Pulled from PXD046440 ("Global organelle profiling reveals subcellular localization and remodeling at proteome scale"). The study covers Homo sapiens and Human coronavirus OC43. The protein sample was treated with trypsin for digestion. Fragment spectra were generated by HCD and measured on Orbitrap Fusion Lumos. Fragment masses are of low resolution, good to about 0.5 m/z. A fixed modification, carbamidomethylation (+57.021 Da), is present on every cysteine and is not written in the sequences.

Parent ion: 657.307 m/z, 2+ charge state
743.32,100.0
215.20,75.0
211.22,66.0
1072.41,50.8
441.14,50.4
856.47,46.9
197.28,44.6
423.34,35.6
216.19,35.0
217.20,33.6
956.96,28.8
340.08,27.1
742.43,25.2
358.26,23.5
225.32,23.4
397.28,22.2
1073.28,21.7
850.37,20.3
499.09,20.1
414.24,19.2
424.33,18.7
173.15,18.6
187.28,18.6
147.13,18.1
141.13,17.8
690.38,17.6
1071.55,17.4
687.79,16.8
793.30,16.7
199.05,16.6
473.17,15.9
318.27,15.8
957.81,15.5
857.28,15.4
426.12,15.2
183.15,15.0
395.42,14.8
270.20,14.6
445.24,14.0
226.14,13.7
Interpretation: ELDTLSEESYK [confident, 99%]
Modifications: none; Formula: C56H88N12O24; Explained intensity: 19%; Bond coverage: 5 of 10; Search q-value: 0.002
Peaks accounted for: 147.13 y1, 215.20 a2, 225.32 b2-18, 358.26 b3, 397.28 y3, 742.43 y6, 1071.55 y9